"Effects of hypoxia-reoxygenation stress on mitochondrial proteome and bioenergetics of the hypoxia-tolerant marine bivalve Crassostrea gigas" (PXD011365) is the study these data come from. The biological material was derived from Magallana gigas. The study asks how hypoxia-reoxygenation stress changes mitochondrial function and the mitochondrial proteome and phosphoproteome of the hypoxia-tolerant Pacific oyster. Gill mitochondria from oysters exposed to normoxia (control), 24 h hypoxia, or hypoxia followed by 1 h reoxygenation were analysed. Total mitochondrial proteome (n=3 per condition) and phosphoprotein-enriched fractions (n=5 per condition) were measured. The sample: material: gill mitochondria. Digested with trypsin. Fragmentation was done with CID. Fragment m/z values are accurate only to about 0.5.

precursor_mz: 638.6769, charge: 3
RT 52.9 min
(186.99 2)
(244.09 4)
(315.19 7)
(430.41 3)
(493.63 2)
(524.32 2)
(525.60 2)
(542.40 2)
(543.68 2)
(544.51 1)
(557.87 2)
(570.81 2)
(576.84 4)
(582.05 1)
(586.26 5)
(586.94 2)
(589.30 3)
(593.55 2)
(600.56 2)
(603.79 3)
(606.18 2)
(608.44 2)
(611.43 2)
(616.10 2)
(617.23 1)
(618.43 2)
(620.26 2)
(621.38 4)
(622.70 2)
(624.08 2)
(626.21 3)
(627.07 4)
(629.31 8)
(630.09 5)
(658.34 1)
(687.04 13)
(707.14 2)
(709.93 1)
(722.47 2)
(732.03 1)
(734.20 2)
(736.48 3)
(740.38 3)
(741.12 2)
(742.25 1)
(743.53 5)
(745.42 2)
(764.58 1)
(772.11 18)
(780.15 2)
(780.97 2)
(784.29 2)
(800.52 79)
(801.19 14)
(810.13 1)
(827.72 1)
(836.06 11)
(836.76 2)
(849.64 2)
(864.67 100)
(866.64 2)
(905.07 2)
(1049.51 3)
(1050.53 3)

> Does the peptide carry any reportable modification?
No reportable modification.

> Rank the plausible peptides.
{"DAGAGGLSLAIEGPSKTEIK": 0.99}

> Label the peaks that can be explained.
430.41 is y8++, 687.04 is y13++, 743.53 is y14++, 772.11 is y15++, 800.52 is y16++, 836.06 is y17++, 864.67 is y18++, 576.84 is y18+++, 244.09 is b3, 315.19 is b4, 629.31 is b8, 524.32 is b7-H2O

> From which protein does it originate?
Filamin-C (CGI_10003521, K1PW06), residues 2245 to 2264 (not unique: other genes encoding it, 2).

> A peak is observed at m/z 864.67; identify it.
The signal at m/z 864.67 corresponds to y18++, namely the last 18 residues (GAGGLSLAIEGPSKTEIK), charge 2+.

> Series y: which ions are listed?
y8, y13, y14, y15, y16, y17 and y18.